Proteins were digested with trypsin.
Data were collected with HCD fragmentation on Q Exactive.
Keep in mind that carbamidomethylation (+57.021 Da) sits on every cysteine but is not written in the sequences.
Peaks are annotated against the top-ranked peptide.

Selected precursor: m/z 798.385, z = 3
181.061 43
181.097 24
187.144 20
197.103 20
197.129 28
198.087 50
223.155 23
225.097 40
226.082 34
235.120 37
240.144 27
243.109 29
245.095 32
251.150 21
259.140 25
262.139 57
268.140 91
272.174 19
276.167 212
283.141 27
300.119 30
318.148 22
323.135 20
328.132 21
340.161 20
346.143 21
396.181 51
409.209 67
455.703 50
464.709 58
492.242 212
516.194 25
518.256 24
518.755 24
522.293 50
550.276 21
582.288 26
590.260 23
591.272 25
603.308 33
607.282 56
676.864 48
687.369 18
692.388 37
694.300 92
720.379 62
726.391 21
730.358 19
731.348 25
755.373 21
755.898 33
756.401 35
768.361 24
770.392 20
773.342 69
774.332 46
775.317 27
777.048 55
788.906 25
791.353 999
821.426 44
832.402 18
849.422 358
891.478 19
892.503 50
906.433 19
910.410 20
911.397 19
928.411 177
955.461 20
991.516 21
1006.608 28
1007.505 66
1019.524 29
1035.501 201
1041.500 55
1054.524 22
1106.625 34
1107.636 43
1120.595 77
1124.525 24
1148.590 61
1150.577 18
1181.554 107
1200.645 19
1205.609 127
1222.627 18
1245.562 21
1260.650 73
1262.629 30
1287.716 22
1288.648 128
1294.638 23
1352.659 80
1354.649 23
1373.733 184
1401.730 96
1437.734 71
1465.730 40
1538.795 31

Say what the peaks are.
276.167  y2 +TR
492.242  y4 +SE
694.300  y6 +SD
791.353  y7 +P
396.181  y7++
928.411  y8 +H
464.709  y8++
1041.500  y9 +I
1245.562  y11 +GM(ox)
268.140  b2 +(pyro)-QR
550.276  b5 +PGQ
720.379  b7 +GL
849.422  b8 +E
1035.501  b9 +W
518.256  b9++
1148.590  b10 +I
1205.609  b11 +G
603.308  b11++
1352.659  b12 +M(ox)
1465.730  b13 +I
259.140  y2-NH3
773.342  y7-H2O
774.332  y7-NH3
910.410  y8-H2O
911.397  y8-NH3
455.703  y8-H2O++
1181.554  y11-CH4SO
1294.638  y12-CH4SO
832.402  b8-NH3
1288.648  b12-CH4SO
1401.730  b13-CH4SO
1538.795  b14-CH4SO
240.144  a2
692.388  a7
821.426  a8
1007.505  a9
1120.595  a10
1437.734  a13
777.048  p-CH4SO+++
223.155  int(IH-CO)
235.120  int(HP)
243.109  int(GQG)
251.150  int(IH)
283.141  int(PGQ)
300.119  int(PSD)
318.148  int(IGM(ox))
340.161  int(PGQG)
516.194  int(PSDSE)
582.288  int(PGQGLE)
518.755  b9++ isotope

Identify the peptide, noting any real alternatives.
(pyro)-QRPGQGLEWIGM(ox)IHPSDSETR 99%

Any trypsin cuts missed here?
The peptide contains none.